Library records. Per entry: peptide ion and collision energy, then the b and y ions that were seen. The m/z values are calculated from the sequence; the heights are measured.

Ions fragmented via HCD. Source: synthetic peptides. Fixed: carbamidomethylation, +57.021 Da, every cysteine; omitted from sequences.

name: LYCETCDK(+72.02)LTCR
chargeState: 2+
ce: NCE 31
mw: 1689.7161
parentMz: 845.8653
mass_to_charge: [175.119,277.155,432.716,437.185,566.228]
rel: [100,26,1,2,21]
ion: ["y1","b2","y6(2+)","b3","b4"]

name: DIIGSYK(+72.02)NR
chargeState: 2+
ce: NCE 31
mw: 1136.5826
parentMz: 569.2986
mass_to_charge: [175.119,229.118,289.162,342.202,370.190,425.221,455.243,489.278,652.341,739.373,796.395,909.479,963.478]
rel: [23,53,7,6,2,3,12,8,11,36,100,42,1]
ion: ["y1","b2","y2","b3","y5(2+)","b7(2+)","y7(2+)","y3","y4","y5","y6","y7","b8"]

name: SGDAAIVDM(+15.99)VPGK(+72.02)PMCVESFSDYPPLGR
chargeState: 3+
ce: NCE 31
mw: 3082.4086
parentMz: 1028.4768
mass_to_charge: [175.119,232.140,260.088,331.125,351.700,402.162,442.277,515.246,539.330,614.314,702.393,729.341,876.377,877.897,904.452,975.445,977.956,1006.466,1138.553,1267.595,1329.635,1657.735]
rel: [29,16,6,15,4,7,15,14,100,27,43,5,26,4,42,29,25,14,16,2,10,4]
ion: ["y1","y2","b3","b4","y6(2+)","b5","y4","b6","y5","b7","y6","b8","b9","y15(2+)","y8","b10","y16(2+)","y17(2+)","y10","y11","b13","y14"]

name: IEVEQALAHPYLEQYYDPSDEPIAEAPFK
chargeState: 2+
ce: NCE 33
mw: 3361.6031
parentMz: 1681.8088
mass_to_charge: [147.113,294.181,391.234,462.271,662.351,670.341,854.462,872.488,991.521,1300.642]
rel: [20,21,100,50,27,33,25,23,37,67]
ion: ["y1","y2","y3","y4","y6","b6","b8","y8","b9","y12"]

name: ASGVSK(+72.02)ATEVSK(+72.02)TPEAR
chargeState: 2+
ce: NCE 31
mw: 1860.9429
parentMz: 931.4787
mass_to_charge: [159.076,175.119,216.098,246.156,315.166,375.199,402.198,472.251,573.299,602.314,673.352,773.415,774.399,844.423,860.447,903.442,959.516,1088.558,1089.542,1189.606,1260.643,1460.759,1547.791]
rel: [7,47,20,29,22,8,11,86,39,11,10,17,16,2,71,17,50,49,7,100,70,10,20]
ion: ["b2","y1","b3","y2","b4","y3","b5","y4","y5","b6","b7","y6","b8","b16(2+)","y7","b9","y8","y9","b11","y10","y11","y12","y13"]

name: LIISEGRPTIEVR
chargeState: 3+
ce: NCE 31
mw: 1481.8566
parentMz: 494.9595
mass_to_charge: [175.119,227.175,274.187,340.259,357.711,403.230,427.292,433.758,435.761,464.272,528.793,572.309,613.356,617.362,628.852,685.394,714.414]
rel: [85,30,20,1,1,2,1,1,2,11,3,38,2,2,100,12,9]
ion: ["y1","b2","y2","b3","y6(2+)","y3","b4","b8(2+)","y7(2+)","y8(2+)","y9(2+)","y10(2+)","b6","y5","y11(2+)","y12(2+)","y6"]

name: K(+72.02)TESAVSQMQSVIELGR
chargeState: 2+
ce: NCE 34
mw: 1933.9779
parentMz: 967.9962
mass_to_charge: [175.119,232.140,302.171,345.224,431.214,474.267,518.246,587.351,589.283,686.420,688.351,773.452,901.510,1032.551,1160.609,1247.641,1346.710,1417.747,1504.779,1633.821,1734.869]
rel: [21,18,24,21,14,25,7,19,7,4,7,19,23,27,23,100,37,17,23,14,7]
ion: ["y1","y2","b2","y3","b3","y4","b4","y5","b5","y6","b6","y7","y8","y9","y10","y11","y12","y13","y14","y15","y16"]

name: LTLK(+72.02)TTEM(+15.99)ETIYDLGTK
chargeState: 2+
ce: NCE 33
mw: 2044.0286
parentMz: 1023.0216
mass_to_charge: [147.113,215.139,248.160,305.182,328.223,418.266,528.339,533.293,696.356,809.440,859.414,910.488,1039.531,1135.555,1186.566,1315.609,1416.656,1517.704,1717.820]
rel: [36,58,20,76,5,100,23,61,99,31,15,40,29,28,27,25,45,65,12]
ion: ["y1","b2","y2","y3","b3","y4","b4","y5","y6","y7","y14(2+)","y8","y9","b9","y10","y11","y12","y13","y14"]

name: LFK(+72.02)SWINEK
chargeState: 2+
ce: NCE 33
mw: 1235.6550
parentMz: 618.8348
mass_to_charge: [147.113,261.160,276.155,345.184,390.198,461.276,488.759,503.282,548.308,562.293,689.362,734.387,776.394,976.510,1123.578]
rel: [15,23,10,1,53,19,8,26,7,10,32,2,100,81,20]
ion: ["y1","b2","y2","y5(2+)","y3","b3","y7(2+)","y4","b4","y8(2+)","y5","b5","y6","y7","y8"]

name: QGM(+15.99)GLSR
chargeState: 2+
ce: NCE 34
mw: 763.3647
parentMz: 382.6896
mass_to_charge: [175.119,186.087,262.151,375.235,432.257]
rel: [91,15,100,2,7]
ion: ["y1","b2","y2","y3","y4"]

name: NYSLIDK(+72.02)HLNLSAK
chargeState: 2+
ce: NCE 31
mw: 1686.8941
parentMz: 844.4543
mass_to_charge: [147.113,218.150,278.114,305.182,365.146,391.730,453.732,478.230,532.309,591.314,645.393,662.385,692.367,705.901,782.452,787.433,906.457,982.568,1097.595,1156.600,1210.679,1323.763,1383.727,1410.795]
rel: [100,32,76,43,14,10,7,42,28,3,17,20,3,38,56,39,7,30,55,11,35,1,4,30]
ion: ["y1","y2","b2","y3","b3","y7(2+)","b7(2+)","b4","y5","b5","y6","y11(2+)","b11(2+)","y12(2+)","y7","y13(2+)","b7","y8","y9","b9","y10","y11","b11","y12"]